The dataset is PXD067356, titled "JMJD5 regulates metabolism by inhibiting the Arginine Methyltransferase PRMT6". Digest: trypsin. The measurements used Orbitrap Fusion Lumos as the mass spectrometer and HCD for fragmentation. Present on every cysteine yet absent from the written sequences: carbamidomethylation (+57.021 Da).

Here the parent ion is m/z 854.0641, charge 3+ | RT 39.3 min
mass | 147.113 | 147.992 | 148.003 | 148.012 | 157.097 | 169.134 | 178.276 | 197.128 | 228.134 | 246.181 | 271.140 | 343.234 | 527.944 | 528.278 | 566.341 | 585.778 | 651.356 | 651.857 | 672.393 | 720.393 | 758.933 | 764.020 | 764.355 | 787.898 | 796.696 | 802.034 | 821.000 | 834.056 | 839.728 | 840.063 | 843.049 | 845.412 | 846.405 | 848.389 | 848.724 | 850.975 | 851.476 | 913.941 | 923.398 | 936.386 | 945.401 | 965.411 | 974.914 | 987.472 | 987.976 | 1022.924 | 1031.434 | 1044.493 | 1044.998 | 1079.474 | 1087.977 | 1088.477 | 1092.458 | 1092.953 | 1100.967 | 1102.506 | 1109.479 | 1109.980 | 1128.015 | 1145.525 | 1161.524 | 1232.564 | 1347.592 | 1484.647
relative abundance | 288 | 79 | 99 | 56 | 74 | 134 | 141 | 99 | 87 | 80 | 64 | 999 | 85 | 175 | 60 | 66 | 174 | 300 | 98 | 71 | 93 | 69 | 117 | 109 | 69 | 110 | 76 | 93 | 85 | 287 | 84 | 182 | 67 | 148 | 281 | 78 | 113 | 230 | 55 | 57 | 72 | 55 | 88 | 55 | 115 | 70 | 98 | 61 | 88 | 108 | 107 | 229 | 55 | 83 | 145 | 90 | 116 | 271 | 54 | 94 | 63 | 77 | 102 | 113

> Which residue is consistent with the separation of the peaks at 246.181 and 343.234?
The gap is 97.053, which matches proline (P), residue mass 97.053.

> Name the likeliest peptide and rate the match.
[+43.0058]-LNSDNFHDANANRGGFDLTDPVK
Confidence in the match: fairly high
Alternatives: none

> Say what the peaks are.
147.11 = y1; 157.10 = b1; 246.18 = y2; 271.14 = b2; 343.23 = y3; 672.39 = y6; 764.02 = y21³⁺; 764.36 = y21³⁺ iso1; 787.90 = y15²⁺; 802.03 = y22³⁺; 845.41 = y16²⁺; 848.39 = precursor-NH3³⁺; 848.72 = precursor-NH3³⁺ iso1; 913.94 = y17²⁺; 936.39 = b17-NH3²⁺; 987.47 = y18²⁺; 987.98 = y18²⁺ iso1; 1044.49 = y19²⁺; 1045.00 = y19²⁺ iso1; 1100.97 = b20-NH3²⁺; 1109.48 = b20²⁺; 1109.98 = b20²⁺ iso1; 1145.53 = y21²⁺